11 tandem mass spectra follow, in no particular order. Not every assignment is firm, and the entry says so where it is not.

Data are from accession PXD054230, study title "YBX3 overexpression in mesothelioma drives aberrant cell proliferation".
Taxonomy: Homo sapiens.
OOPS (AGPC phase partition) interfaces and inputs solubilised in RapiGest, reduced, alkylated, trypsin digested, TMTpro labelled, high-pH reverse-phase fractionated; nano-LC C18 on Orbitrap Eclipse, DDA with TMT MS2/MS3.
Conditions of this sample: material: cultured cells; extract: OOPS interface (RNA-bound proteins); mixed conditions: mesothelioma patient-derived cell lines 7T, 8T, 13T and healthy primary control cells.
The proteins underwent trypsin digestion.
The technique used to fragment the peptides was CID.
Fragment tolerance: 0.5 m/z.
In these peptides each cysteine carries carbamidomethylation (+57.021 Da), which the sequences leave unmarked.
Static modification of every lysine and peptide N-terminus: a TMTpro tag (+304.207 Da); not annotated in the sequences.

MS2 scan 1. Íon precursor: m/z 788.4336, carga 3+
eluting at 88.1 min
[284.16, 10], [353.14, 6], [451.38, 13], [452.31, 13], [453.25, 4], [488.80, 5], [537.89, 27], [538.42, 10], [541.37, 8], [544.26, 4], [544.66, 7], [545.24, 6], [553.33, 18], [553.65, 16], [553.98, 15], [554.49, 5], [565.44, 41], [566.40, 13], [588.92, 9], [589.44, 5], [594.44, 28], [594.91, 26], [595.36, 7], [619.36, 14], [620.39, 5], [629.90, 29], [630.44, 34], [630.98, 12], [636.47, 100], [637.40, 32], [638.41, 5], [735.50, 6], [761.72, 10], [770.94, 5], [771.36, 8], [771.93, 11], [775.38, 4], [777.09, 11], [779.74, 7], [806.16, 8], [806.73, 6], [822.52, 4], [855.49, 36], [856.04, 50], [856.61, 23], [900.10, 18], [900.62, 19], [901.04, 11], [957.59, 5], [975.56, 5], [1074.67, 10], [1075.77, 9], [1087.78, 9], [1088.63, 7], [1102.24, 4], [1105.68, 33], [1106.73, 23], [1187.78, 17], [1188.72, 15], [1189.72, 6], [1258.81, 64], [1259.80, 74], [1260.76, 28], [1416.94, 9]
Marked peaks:
  451.38 y1 +K
  565.44 y2 +N
  636.47 y3 +A
  735.50 y4 +V
  822.52 y5 +S
  1105.68 y8 +PEG
  553.33 y8(2+)
  588.92 y9(2+) +A
  975.56 b5
  1074.67 b6 +V
  537.89 b6(2+)
  1187.78 b7 +L
  594.44 b7(2+)
  1258.81 b8 +A
  629.90 b8(2+)
  771.36 b11(2+) +PEG
  900.10 b14(2+) +SVA
  619.36 y3-NH3
  806.16 b12-H2O(2+)
  855.49 b13-H2O(2+)
  566.40 y2 isotope
  620.39 y3-NH3 isotope
  637.40 y3 isotope
  1106.73 y8 isotope
  1188.72 b7 isotope
Leading candidate: FM(ox)QTFVLAPEGSVANK (99%)
Mods: oxidation on M2 | Mass error: -2.6 ppm | Bond coverage: 9 of 15 | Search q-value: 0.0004 | Taxon: Homo sapiens

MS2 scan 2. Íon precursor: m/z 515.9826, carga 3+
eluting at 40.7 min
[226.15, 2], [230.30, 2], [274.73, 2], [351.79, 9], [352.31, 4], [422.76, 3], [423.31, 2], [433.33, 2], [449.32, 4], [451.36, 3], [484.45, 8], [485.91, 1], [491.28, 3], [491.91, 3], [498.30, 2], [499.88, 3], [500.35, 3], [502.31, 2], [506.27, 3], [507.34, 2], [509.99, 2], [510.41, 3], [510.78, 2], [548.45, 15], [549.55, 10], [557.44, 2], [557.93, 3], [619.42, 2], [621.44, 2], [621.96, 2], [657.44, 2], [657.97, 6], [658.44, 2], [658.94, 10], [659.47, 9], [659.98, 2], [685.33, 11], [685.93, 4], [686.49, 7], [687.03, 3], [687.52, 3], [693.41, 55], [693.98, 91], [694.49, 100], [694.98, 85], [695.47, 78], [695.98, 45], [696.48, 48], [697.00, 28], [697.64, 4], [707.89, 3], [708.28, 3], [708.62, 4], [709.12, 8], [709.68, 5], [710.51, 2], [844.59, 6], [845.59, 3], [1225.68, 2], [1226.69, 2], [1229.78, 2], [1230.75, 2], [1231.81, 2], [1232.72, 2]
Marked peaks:
  451.36 y1 +K
  548.45 y2 +P
  619.42 y3 +A
  844.59 y5 +PQ
  422.76 y5(2+)
  449.32 b2 +GS
  351.79 b4(2+) +PR
  499.88 b7(2+) +PQA
  433.33 y1-H2O
  845.59 y5 isotope
Leading candidate: GSPRPQAPK (90%)
Mods: only the fixed ones | Mass error: -1.6 ppm | Bond coverage: 5 of 8 | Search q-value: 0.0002 | Taxon: Homo sapiens

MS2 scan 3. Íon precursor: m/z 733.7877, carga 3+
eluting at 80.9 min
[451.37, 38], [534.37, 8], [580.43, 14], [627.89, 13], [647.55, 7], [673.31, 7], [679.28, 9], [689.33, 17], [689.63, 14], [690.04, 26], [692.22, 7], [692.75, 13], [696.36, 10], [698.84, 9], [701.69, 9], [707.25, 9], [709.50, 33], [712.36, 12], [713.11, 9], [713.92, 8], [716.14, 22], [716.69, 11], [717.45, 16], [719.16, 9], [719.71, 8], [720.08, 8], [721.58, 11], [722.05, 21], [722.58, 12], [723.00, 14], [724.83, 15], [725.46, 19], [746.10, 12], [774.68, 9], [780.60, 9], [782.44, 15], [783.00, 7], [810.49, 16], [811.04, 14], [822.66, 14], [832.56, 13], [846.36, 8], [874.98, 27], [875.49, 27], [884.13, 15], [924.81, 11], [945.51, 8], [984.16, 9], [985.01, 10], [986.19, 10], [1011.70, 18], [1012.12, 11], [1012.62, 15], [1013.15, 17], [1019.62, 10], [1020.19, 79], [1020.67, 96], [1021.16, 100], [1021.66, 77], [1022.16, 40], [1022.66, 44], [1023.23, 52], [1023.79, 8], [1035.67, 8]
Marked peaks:
  451.37 y1 +K
  580.43 y2 +E
  709.50 y3 +E
  822.66 y4 +L
  627.89 y5(2+) +K
  884.13 y10(2+)
  534.37 b2 +QT
  647.55 b3 +L
  832.56 b5 +NA
  945.51 b6 +I
  689.63 b7(2+) +K
  746.10 b8(2+) +L
  810.49 b9(2+) +E
Leading candidate: QTLNAIKLEEK (99%)
Mods: only the fixed ones | Mass error: -2.0 ppm | Bond coverage: 9 of 10 | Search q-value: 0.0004 | Taxon: Homo sapiens

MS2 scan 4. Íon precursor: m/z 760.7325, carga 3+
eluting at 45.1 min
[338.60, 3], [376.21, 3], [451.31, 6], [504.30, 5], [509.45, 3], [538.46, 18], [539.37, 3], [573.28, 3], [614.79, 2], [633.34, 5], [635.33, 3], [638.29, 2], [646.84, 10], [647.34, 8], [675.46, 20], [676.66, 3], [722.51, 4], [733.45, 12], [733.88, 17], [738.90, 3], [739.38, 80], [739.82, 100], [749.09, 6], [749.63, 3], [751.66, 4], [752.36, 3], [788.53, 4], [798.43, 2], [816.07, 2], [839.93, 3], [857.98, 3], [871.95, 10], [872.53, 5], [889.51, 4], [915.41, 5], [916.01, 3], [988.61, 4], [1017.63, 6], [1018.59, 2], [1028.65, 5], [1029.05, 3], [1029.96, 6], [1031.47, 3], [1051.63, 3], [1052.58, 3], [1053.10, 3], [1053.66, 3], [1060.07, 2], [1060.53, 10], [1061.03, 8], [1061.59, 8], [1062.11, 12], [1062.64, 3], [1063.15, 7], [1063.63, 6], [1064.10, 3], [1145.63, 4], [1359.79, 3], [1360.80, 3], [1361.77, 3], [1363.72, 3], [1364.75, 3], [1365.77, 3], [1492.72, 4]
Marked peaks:
  451.31 y1 +K
  538.46 y2 +S
  675.46 y3 +H
  788.53 y4 +L
  988.61 y6 +AE
  376.21 b1 +A
  504.30 b2 +Q
  633.34 b3 +E
  889.51 b5 +QQ
  1017.63 b6 +Q
  1145.63 b7 +Q
  646.84 b8(2+) +M(ox)
  1363.72 b9 +A
  1492.72 b10 +E
  871.95 b12(2+) +LH
  915.41 b13(2+) +S
  733.45 a4
  539.37 y2 isotope
  676.66 y3 isotope
  1018.59 b6 isotope
  1364.75 b9 isotope
Leading candidate: AQEQQQQM(ox)AELHSK (99%)
Mods: oxidation on M8 | Mass error: -3.0 ppm | Bond coverage: 12 of 13 | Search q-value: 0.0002 | Taxon: Homo sapiens

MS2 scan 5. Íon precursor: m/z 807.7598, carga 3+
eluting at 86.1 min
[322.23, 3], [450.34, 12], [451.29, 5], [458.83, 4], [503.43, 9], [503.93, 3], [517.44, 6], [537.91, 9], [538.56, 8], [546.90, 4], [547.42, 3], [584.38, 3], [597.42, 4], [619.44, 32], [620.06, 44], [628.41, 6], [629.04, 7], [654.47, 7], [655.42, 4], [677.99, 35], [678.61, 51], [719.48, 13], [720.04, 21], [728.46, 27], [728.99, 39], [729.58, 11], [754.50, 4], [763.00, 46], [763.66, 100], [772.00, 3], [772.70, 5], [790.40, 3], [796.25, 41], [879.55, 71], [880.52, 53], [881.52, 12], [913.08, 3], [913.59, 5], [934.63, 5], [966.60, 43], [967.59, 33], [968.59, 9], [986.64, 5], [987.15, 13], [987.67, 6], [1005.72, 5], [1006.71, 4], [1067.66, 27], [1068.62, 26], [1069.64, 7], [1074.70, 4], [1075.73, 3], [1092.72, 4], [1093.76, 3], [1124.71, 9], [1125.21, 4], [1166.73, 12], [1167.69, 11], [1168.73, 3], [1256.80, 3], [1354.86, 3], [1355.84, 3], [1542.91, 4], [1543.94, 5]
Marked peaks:
  322.23 y2 +FR
  450.34 y3 +Q
  597.42 y4 +F
  654.47 y5 +G
  879.55 y7 +PQ
  966.60 y8 +S
  1067.66 y9 +T
  1166.73 y10 +V
  517.44 b2 +VI
  934.63 b7
  1005.72 b8 +A
  503.43 b8(2+)
  1092.72 b9 +S
  628.41 b10(2+) +Y
  1354.86 b11 +V
  677.99 b11(2+)
  728.46 b12(2+) +T
  1542.91 b13 +S
  772.00 b13(2+)
  913.08 b16(2+) +PQG
  986.64 b17(2+) +F
  987.67 b8-H2O
  1074.70 b9-H2O
  619.44 b10-H2O(2+)
  719.48 b12-H2O(2+)
  763.00 b13-H2O(2+)
  967.59 y8 isotope
  1006.71 b8 isotope
  1075.73 b9-H2O isotope
  1093.76 b9 isotope
  1543.94 b13 isotope
Leading candidate: VISSGSVASYVTSPQGFQFR (99%)
Mods: only the fixed ones | Mass error: -3.5 ppm | Bond coverage: 12 of 19 | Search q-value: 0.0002 | Taxon: Homo sapiens

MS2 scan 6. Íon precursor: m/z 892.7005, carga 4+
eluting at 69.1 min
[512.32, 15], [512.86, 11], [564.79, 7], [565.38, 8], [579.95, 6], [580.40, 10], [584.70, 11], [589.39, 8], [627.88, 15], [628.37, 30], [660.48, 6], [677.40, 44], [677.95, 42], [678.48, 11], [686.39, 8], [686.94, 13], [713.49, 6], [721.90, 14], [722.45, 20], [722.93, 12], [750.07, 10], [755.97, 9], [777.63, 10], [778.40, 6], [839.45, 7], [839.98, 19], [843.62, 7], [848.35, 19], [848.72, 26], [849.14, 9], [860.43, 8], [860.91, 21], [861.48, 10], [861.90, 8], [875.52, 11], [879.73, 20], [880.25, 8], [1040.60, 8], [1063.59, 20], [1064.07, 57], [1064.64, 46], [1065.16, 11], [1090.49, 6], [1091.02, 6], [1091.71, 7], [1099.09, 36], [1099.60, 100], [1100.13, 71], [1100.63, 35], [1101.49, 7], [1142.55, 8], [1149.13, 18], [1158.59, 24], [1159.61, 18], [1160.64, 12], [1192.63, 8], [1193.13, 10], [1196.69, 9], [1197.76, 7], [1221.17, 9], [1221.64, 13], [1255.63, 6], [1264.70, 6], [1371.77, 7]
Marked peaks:
  1158.59 y10
  579.95 y10(2+)
  843.62 y15(2+)
  1063.59 y20(2+)
  1099.09 y21(2+) +A
  777.63 b5
  1371.77 b11
  1091.02 b20(2+)
  713.49 y6-H2O
  860.43 b6-H2O
  861.48 b6-NH3
  1196.69 b22-H2O(2+)
  1159.61 y10 isotope
Leading candidate: ISNSATYSGSVAPANSALGQTQPSDQDTLVQR (60%) / something unlisted (40%)

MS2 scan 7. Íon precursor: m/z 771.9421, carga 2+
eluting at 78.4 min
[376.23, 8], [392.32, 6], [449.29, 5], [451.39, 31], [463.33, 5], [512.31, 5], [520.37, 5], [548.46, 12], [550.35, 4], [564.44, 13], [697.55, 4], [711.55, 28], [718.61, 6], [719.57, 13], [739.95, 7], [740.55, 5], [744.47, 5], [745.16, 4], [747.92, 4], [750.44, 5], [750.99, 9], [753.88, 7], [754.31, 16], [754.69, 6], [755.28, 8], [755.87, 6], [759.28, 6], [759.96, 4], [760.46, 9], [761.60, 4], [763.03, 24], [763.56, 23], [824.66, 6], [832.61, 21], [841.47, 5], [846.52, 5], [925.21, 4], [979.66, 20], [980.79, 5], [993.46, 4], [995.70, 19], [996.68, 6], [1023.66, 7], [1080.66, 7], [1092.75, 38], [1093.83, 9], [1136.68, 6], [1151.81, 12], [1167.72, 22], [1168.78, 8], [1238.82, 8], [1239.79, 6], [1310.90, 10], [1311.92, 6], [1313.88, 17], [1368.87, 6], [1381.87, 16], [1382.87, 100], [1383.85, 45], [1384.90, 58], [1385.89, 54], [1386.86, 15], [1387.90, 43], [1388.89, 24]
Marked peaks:
  846.52 y8
  993.46 y9 +F
  1080.66 y10 +S
  1167.72 y11 +S
  376.23 b1 +A
  463.33 b2 +S
  550.35 b3 +S
  697.55 b4 +F
  841.47 b6 +SG
  1368.87 b11
  1023.66 b8-H2O
  1136.68 b9-H2O
  763.03 parent-H2O(2+)
  1168.78 y11 isotope
Leading candidate: ASSFSGISILTR (90%)
Mods: only the fixed ones | Mass error: -2.7 ppm | Bond coverage: 6 of 11 | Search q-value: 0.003 | Taxon: Homo sapiens

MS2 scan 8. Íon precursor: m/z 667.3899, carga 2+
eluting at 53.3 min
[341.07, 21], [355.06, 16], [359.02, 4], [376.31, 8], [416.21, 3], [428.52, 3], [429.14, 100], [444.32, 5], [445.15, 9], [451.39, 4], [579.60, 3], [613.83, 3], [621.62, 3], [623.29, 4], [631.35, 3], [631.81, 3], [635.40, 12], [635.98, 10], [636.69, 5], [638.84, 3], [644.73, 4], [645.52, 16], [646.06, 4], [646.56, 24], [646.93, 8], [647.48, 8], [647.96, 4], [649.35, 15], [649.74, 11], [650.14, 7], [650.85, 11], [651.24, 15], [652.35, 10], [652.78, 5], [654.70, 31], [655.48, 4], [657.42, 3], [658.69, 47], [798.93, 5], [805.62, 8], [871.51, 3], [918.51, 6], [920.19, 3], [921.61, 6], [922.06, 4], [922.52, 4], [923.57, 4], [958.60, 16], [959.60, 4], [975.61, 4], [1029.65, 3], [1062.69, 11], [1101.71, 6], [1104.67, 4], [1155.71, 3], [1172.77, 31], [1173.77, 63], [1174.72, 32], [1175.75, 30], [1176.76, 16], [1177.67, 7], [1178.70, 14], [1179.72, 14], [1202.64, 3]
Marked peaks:
  416.21 y4
  657.42 y6 +QL
  871.51 y8 +TL
  958.60 y9 +S
  376.31 b1 +A
  805.62 b5
  918.51 b6 +L
  975.61 b7 +G
  1062.69 b8 +S
  445.15 b2-H2O
  649.35 a4
  658.69 parent-H2O(2+)
  959.60 y9 isotope
Leading candidate: ASTLQLGSPR (90%)
Mods: only the fixed ones | Mass error: -2.5 ppm | Bond coverage: 7 of 9 | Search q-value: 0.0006 | Taxon: Homo sapiens

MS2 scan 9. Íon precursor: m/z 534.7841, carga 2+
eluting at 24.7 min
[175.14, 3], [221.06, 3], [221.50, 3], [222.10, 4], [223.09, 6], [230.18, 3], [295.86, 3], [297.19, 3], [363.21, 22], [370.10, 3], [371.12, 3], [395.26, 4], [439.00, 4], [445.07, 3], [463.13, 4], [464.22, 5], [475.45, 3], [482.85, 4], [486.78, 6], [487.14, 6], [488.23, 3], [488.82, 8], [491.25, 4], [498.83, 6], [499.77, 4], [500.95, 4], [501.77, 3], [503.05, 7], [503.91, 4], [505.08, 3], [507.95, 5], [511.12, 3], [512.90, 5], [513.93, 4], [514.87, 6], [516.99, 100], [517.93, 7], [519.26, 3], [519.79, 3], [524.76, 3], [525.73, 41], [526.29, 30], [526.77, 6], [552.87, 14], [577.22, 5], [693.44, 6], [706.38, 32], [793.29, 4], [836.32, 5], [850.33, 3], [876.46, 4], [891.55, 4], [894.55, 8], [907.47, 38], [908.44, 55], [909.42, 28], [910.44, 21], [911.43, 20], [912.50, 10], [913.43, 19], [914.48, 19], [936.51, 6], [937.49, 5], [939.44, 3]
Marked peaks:
  175.14 y1 +R
  363.21 y3 +ST
  693.44 y6 +SNE
  706.38 b4
  894.55 b6 +ST
  876.46 b6-H2O
  525.73 parent-H2O(2+)
Leading candidate: ASNESTR (98%)
Mods: only the fixed ones | Mass error: +0.4 ppm | Bond coverage: 3 of 6 | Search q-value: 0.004 | Taxon: Homo sapiens

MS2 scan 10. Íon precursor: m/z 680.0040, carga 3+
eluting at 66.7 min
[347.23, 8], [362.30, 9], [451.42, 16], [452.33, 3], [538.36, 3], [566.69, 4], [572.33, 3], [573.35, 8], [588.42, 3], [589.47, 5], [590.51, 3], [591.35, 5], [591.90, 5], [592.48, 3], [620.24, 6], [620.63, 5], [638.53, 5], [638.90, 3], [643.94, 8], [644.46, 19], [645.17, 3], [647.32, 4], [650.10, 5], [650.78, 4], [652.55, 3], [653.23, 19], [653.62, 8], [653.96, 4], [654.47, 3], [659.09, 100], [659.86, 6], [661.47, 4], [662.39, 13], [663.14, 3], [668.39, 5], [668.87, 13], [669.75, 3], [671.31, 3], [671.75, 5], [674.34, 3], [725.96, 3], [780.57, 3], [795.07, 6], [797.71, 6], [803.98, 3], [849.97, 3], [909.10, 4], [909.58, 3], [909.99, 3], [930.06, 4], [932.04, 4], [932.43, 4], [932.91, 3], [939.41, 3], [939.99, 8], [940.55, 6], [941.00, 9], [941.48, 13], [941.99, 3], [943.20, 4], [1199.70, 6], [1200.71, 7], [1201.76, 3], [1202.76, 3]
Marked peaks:
  451.42 y1 +K
  588.42 y2 +H
  668.87 b8(2+)
  452.33 y1 isotope
Leading candidate: EYGFCIM(ox)DNHK (90%)
Mods: oxidation on M7 | Mass error: -2.1 ppm | Bond coverage: 3 of 10 | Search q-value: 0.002 | Taxon: Homo sapiens

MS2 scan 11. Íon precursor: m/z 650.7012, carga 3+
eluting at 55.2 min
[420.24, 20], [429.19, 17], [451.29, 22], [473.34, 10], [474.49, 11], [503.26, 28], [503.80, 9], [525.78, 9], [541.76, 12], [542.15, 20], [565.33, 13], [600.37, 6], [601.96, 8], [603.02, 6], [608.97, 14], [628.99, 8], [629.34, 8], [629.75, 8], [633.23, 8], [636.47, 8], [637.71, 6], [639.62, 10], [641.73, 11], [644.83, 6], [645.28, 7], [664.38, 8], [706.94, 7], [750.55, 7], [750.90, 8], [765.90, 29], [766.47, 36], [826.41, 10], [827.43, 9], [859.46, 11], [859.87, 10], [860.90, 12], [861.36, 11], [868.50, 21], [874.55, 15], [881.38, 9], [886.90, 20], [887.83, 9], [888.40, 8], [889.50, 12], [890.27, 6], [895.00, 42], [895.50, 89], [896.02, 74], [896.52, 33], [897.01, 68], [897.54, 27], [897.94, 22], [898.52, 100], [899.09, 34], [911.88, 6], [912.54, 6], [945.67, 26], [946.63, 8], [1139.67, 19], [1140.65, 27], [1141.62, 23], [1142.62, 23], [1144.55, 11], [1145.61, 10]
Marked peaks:
  451.29 y1 +K
  565.33 y2 +N
  664.38 y3 +V
  874.55 y5 +PI
  945.67 y6 +A
  473.34 y6(2+)
  608.97 y8(2+) +RD
  765.90 y11(2+) +GQE
  420.24 b1 +D
  503.26 b6(2+)
  750.55 b11(2+)
  644.83 parent-H2O(3+)
  946.63 y6 isotope
Leading candidate: DGQERDAPIVNK (90%)
Mods: only the fixed ones | Mass error: -0.5 ppm | Bond coverage: 7 of 11 | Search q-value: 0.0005 | Taxon: Homo sapiens